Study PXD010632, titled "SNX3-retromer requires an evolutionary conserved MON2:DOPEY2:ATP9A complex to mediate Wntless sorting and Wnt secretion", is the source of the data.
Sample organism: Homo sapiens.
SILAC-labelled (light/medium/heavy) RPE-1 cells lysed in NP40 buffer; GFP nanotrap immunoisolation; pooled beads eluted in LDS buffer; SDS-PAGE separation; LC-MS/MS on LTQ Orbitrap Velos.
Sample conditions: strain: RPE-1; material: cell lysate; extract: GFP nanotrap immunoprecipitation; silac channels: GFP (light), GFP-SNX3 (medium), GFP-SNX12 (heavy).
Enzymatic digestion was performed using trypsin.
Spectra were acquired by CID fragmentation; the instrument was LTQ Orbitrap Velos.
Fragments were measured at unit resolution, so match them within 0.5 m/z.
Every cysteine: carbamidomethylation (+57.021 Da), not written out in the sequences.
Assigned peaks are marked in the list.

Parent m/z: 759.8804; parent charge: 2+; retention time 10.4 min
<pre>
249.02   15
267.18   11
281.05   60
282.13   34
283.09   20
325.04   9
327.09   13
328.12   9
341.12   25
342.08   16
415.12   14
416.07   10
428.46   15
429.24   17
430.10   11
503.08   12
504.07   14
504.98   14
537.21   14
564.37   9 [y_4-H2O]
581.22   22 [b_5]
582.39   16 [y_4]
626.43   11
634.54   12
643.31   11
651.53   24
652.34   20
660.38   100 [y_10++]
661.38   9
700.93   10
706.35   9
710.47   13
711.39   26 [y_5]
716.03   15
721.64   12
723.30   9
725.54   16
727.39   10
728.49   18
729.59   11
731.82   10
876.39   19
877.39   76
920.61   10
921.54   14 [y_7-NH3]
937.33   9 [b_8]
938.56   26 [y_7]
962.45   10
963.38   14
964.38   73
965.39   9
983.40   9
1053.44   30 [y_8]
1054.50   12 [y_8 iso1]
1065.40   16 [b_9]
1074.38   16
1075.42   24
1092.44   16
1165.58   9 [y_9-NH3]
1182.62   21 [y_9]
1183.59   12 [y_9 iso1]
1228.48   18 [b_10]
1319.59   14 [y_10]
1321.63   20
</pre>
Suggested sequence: AQHEDQVEQYK(+8.01)K(+8.01) (99%)
Chemical formula: C52[13C]12H99N15[15N]4O23
Calculated mass: 1517.7445 Da
Precursor error: +1.1 ppm
Bonds covered: 8 of 11
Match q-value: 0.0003
From protein: Prelamin-A/C (LMNA, P02545)
Observed mass: 1517.746 Da
Order not shown by the fragments: A1-Q2, Q6-V7